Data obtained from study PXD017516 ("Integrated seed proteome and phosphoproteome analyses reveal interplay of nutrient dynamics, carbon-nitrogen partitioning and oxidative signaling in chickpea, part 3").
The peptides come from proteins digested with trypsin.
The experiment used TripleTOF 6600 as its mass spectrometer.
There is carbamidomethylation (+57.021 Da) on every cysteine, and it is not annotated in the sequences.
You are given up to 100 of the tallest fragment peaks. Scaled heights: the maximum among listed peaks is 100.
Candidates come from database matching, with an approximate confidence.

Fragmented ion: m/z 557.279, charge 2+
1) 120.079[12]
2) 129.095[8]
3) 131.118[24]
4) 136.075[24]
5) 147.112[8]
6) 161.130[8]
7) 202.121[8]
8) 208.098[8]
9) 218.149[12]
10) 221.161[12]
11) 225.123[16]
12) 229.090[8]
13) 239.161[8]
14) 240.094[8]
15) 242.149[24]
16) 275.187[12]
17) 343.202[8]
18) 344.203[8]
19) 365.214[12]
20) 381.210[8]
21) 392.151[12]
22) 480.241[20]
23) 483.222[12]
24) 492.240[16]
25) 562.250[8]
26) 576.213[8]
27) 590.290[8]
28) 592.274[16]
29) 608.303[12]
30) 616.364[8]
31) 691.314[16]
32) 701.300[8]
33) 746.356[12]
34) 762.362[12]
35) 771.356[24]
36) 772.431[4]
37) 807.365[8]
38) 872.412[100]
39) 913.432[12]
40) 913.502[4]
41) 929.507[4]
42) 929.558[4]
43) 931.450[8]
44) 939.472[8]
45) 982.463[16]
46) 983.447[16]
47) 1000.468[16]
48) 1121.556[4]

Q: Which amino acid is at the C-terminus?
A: K, lysine.

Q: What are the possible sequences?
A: IQTYQDFAK
Confidence in the match: highly likely, 90%

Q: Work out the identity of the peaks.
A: y1+ 147.112, y2+ 218.149, y3+ 365.214, y4+ 480.241, y5+ 608.303, y6+ 771.356, y7+ 872.412, y8+ 1000.468, b2+ 242.149, b3+ 343.202, y5-H2O+ 590.290, y8-H2O+ 982.463, y8-NH3+ 983.447, b2-NH3+ 225.123, Imm-F 120.079, Imm-Y 136.075

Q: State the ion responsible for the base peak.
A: The signal at m/z 872.412 corresponds to y7+, namely the last 7 residues (TYQDFAK), charge 1+.

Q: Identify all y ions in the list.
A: y1, y2, y3, y4, y5, y6, y7 and y8.

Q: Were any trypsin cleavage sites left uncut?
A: No, none.

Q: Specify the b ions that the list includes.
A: b2 and b3.